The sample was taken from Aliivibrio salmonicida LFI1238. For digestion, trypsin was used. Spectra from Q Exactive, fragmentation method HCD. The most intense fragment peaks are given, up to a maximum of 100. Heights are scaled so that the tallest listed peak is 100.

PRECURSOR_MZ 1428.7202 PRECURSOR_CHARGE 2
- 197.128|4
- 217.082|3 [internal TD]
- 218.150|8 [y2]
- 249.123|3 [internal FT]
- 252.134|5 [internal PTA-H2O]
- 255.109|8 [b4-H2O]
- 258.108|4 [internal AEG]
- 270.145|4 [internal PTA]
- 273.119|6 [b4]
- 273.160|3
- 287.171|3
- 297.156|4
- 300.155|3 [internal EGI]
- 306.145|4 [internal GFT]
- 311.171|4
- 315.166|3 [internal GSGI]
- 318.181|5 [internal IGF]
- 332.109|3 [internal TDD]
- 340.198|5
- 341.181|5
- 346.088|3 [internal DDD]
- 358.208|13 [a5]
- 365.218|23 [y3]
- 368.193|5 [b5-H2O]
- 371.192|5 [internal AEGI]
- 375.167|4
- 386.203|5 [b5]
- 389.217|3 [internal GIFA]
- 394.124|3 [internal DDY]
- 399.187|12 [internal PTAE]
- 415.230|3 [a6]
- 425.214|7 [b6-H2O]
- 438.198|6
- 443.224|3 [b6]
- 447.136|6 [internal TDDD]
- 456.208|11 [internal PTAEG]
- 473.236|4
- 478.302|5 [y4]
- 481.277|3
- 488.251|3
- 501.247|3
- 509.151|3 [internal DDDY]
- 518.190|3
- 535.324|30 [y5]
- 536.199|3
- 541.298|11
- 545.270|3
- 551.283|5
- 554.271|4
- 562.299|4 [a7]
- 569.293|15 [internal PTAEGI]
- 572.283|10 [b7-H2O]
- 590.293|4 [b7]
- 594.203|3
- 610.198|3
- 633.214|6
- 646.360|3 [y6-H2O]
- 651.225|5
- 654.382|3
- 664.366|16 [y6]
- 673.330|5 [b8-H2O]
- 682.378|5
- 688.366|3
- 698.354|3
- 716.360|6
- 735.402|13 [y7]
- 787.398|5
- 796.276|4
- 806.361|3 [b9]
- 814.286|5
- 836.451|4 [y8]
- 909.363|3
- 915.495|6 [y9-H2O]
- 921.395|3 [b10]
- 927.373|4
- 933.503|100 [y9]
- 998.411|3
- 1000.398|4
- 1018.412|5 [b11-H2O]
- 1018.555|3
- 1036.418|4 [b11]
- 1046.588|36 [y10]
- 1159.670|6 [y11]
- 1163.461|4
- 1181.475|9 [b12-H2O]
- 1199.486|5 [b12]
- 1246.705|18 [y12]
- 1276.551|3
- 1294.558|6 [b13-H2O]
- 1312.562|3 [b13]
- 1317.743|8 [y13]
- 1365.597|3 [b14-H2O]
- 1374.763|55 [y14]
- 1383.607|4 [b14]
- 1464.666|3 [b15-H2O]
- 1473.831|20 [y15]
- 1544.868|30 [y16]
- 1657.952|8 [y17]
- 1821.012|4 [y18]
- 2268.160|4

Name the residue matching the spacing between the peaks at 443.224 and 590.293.
The spacing comes out at 147.069. That corresponds to phenylalanine (F), residue mass 147.068.

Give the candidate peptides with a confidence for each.
- AGSGIGFTDDDYIAVGASILPTAEGIFAK (0.99)

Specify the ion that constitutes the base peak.
m/z 933.503 is due to y9, that is, the last 9 residues (PTAEGIFAK), charge 1+.

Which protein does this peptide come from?
Alanine dehydrogenase (aladh, B6ENN0), residues 39 to 67.